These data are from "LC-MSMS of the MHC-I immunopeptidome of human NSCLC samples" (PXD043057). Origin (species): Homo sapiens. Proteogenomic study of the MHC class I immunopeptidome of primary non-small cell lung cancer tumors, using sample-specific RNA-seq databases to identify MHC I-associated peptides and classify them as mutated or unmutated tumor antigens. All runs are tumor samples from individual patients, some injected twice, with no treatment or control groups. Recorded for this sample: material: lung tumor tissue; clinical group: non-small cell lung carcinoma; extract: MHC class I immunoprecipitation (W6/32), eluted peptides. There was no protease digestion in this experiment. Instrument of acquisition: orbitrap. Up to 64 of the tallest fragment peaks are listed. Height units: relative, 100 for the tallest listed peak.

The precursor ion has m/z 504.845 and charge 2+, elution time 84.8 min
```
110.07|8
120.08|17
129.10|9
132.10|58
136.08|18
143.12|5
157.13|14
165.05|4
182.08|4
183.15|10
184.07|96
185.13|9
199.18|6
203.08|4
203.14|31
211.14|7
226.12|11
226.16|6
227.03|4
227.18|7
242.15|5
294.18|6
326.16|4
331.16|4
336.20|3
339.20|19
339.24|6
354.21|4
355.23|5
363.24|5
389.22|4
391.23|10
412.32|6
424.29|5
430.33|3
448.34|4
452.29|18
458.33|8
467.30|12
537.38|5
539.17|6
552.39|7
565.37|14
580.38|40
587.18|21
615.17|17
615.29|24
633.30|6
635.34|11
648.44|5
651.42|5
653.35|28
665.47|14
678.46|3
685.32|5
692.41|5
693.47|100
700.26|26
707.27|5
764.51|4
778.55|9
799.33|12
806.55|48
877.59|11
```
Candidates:
* KPQLLLLAL (confidence 99%)
Calculated mass: 1007.6743 Da
Bonds covered: 7 of 8
Protein's organism: Homo sapiens
Peak annotations: 693.47 (b(6)), 132.10 (y(1)), 806.55 (b(7)), 580.38 (b(5)), 203.14 (y(2)), 339.20 (PQL internal), 452.29 (PQLL internal), 565.37 (PQLLL internal), 665.47 (a(6)), 467.30 (b(4)), 877.59 (b(8)), 778.55 (a(7)), 185.13 (y(2)-H2O), 552.39 (a(5)), 226.16 (b(2)), 355.23 (QLL internal), 354.21 (b(3)), 678.46 (PQLLLL internal), 336.20 (b(3)-H2O)